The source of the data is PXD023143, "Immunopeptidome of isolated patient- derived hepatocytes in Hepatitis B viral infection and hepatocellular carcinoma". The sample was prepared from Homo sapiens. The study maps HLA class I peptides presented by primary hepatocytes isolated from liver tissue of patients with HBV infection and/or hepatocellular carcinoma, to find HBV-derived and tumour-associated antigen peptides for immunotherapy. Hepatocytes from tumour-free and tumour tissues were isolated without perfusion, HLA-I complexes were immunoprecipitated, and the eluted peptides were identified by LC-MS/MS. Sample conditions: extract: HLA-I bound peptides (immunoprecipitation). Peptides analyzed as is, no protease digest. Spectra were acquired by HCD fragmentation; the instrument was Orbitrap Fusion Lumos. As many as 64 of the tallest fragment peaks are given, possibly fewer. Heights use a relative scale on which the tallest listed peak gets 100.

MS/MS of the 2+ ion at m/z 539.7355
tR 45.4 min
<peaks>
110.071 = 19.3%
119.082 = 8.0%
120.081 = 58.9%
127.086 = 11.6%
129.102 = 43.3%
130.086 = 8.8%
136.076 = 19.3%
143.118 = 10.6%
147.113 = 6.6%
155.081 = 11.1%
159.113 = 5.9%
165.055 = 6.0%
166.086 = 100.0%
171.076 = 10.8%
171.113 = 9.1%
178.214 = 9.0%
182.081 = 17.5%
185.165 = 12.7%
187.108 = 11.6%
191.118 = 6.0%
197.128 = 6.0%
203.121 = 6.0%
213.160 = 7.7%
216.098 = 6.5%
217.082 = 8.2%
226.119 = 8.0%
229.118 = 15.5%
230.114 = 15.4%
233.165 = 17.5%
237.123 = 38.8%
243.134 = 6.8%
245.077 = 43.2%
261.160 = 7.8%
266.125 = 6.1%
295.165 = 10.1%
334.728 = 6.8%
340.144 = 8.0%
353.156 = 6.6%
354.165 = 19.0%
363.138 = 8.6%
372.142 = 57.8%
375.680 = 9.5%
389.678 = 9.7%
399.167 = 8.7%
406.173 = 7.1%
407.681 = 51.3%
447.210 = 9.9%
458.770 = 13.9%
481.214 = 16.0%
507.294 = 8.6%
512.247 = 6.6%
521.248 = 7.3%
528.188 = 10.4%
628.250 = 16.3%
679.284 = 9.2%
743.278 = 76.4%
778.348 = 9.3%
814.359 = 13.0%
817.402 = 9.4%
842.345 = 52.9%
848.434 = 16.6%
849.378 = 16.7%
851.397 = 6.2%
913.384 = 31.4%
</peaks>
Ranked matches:
1) SQHQM(+15.99)DVAF [99%]
Mods: oxidation on M5 | Matched intensity: 50% | Backbone bonds with an ion: 7 of 8 | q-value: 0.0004 | Measured neutral mass: 1077.456 Da | Order not fixed by the main ion series: S1-Q2
Fragment ions:
<peaks>
110.071 = 19.3% <immonium H>
119.082 = 8.0% <?>
120.081 = 58.9% <immonium F>
127.086 = 11.6% <?>
129.102 = 43.3% <?>
130.086 = 8.8% <?>
136.076 = 19.3% <?>
143.118 = 10.6% <int. VA-CO>
147.113 = 6.6% <?>
155.081 = 11.1% <?>
159.113 = 5.9% <?>
165.055 = 6.0% <?>
166.086 = 100.0% <y1>
171.076 = 10.8% <?>
171.113 = 9.1% <int. VA>
178.214 = 9.0% <?>
182.081 = 17.5% <?>
185.165 = 12.7% <?>
187.108 = 11.6% <?>
191.118 = 6.0% <?>
197.128 = 6.0% <?>
203.121 = 6.0% <?>
213.160 = 7.7% <?>
216.098 = 6.5% <b2>
217.082 = 8.2% <?>
226.119 = 8.0% <?>
229.118 = 15.5% <?>
230.114 = 15.4% <?>
233.165 = 17.5% <?>
237.123 = 38.8% <y2>
243.134 = 6.8% <?>
245.077 = 43.2% <?>
261.160 = 7.8% <?>
266.125 = 6.1% <int. QH>
295.165 = 10.1% <?>
334.728 = 6.8% <?>
340.144 = 8.0% <?>
353.156 = 6.6% <b3>
354.165 = 19.0% <?>
363.138 = 8.6% <b6-H2O 2+>
372.142 = 57.8% <b6 2+>
375.680 = 9.5% <?>
389.678 = 9.7% <?>
399.167 = 8.7% <?>
406.173 = 7.1% <?>
407.681 = 51.3% <?>
447.210 = 9.9% <?>
458.770 = 13.9% <?>
481.214 = 16.0% <b4>
507.294 = 8.6% <?>
512.247 = 6.6% <?>
521.248 = 7.3% <?>
528.188 = 10.4% <int. HQM(+15.99)D>
628.250 = 16.3% <b5>
679.284 = 9.2% <?>
743.278 = 76.4% <b6>
778.348 = 9.3% <b7-CH4SO>
814.359 = 13.0% <?>
817.402 = 9.4% <?>
842.345 = 52.9% <b7>
848.434 = 16.6% <?>
849.378 = 16.7% <b8-CH4SO>
851.397 = 6.2% <?>
913.384 = 31.4% <b8>
</peaks>